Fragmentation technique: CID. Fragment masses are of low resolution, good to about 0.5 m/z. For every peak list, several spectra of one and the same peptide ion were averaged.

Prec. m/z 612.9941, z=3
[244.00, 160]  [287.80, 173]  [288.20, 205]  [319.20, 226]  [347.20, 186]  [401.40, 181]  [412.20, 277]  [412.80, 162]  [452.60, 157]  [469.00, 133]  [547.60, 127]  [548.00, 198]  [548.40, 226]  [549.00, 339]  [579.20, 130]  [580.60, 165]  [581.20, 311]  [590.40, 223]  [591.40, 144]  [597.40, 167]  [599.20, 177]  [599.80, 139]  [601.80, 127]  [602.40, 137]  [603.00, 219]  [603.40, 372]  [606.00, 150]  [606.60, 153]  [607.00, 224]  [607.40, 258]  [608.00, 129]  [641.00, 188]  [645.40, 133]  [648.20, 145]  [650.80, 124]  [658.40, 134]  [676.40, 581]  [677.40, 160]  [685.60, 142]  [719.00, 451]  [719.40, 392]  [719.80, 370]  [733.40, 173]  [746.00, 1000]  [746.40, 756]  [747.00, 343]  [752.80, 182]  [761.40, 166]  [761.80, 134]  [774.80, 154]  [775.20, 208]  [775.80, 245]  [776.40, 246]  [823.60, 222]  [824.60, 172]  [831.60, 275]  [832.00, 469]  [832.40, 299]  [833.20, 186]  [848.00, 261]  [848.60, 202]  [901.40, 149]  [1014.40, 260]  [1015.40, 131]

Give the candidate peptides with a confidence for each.
AAGFPLTDQLFQM(ox)IIR
Confidence: secure

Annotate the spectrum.
746.00 y12++, 676.40 y5, 832.00 b15++, 719.00 b13++, 581.20 b11++, 848.00 y14++, 548.40 y4, 590.40 y9++, 823.60 y6, 288.20 y2, 641.00 y10++, 347.20 b4, 401.40 y3, 677.40 y5 isotope, 901.40 b9, 658.40 b7, 645.40 b12++, 469.00 y7++

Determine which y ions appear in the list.
y2, y3, y4, y5, y6, y7, y9, y10, y12 and y14.

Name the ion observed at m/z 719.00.
The peak at m/z 719.00 belongs to b13++, i.e. the first 13 residues (AAGFPLTDQLFQM), charge 2+.

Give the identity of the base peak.
m/z 746.00, ion y12++, the last 12 residues (PLTDQLFQMIIR), charge 2+.

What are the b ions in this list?
b4, b7, b9, b11, b12, b13 and b15.